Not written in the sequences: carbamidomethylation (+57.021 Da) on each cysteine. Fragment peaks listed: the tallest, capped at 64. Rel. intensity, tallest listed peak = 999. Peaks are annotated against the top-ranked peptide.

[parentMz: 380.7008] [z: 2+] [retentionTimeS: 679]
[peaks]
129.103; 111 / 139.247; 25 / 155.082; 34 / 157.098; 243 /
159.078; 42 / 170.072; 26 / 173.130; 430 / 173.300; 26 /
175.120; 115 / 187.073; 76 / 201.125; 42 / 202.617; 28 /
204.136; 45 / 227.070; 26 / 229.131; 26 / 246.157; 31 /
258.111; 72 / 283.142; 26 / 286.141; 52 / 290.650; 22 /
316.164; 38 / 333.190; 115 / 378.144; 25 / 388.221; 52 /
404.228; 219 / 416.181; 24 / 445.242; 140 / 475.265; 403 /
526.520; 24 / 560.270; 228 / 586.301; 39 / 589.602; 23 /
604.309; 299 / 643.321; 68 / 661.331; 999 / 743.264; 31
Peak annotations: 129.10: a2 | 157.10: b2 | 159.08: internal AS | 175.12: y1 | 187.07: internal GE | 202.62: y4²⁺ | 229.13: y2-NH3 | 246.16: y2 | 258.11: internal GEA | 286.14: b3 | 316.16: y3-NH3 | 333.19: y3 | 404.23: y4 | 475.27: y5 | 586.30: y6-H2O | 604.31: y6 | 643.32: y7-H2O | 661.33: y7
Best match: VGEAASAR (0.99)
Monoisotopic mass: 759.3875 Da
Bond coverage: 7 of 7

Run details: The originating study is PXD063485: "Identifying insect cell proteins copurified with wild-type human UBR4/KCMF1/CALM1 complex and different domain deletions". The material is from Trichoplusia ni. Proteolysis: trypsin. Which instrument and fragmentation? Orbitrap Exploris 480 and HCD.